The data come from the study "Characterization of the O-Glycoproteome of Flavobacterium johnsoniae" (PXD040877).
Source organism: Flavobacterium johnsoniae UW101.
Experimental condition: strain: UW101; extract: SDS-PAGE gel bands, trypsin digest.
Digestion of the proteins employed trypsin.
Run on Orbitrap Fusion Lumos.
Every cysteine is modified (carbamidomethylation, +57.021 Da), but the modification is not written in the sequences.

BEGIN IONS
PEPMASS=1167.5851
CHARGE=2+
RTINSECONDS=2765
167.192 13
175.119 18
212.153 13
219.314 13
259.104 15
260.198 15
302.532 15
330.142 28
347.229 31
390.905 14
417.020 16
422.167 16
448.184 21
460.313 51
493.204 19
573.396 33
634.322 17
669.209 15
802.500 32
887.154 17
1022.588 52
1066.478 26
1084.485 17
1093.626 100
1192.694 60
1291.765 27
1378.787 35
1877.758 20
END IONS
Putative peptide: ASGNYSFDNSVVAGYTQILSLK
How sure: 0.99
Could also be: -
Formula: C104H160N26O35; Calculated monoisotopic mass: 2333.1539 Da; Mass error: +0.7 ppm; Cleavages seen: 12 of 21; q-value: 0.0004; From protein: Chitinase ChiA (chiA, A5FB63); Position in protein: 872-893; Species: Flavobacterium johnsoniae; Order not fixed by the main ion series: A1-N4, S6-N9, G14-Y15, T16-Q17, L21-K22
Fragment annotation: 259.104 is int. SGN, 260.198 is y2, 330.142 is b4, 347.229 is y3, 422.167 is int. SGNY, 460.313 is y4, 493.204 is b5, 573.396 is y5, 802.500 is y7, 1022.588 is y9, 1093.626 is y10, 1192.694 is y11, 1291.765 is y12, 1378.787 is y13